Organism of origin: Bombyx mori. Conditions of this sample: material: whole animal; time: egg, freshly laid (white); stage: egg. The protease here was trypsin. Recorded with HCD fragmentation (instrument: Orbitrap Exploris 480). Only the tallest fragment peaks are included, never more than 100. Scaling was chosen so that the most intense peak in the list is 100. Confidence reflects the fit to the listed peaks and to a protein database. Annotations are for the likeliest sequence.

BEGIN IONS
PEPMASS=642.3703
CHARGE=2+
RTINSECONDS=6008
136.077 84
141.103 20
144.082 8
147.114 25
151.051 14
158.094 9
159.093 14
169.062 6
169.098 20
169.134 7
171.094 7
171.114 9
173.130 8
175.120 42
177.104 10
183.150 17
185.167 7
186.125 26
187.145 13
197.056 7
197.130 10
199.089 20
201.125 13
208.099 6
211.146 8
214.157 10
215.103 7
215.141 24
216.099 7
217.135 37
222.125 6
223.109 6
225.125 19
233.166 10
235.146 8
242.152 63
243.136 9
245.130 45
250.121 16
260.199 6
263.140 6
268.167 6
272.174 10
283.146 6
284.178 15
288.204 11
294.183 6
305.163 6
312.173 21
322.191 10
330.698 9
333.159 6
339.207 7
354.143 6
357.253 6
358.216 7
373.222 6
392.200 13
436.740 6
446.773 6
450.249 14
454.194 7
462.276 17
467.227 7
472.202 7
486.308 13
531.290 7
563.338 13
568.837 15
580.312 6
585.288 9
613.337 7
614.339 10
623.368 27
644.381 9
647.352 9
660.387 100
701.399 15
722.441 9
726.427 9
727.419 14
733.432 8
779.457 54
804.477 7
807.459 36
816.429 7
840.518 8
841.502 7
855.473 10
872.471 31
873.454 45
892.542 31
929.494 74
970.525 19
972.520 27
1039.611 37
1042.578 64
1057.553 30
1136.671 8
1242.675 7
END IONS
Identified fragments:
y1: 175.120
y2: 272.174
y3: 373.222
y4: 486.308
y5: 623.368
y6: 722.441
y7: 779.457
y8: 892.542
y8++: 446.773
y9: 1039.611
y10: 1136.671
y10++: 568.837
b2: 245.130
b3: 392.200
y1-NH3: 158.094
a2: 217.135
int PFL: 358.216
Best hit: FPFLGVHLTPR
Confidence in the match: confident
Other possibilities: n/a
Modifications: none
Calculated monoisotopic mass: 1282.7186 Da
Precursor error: +5.8 ppm
Matched intensity: 22%
Cleavages seen: 10 of 10
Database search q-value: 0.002
Protein match: L-2-hydroxyglutarate dehydrogenase, mitochondrial (A0A8R1WM49)
Taxon: Bombyx mori
Precursor neutral mass: 1282.726 Da
Order taken from the database: none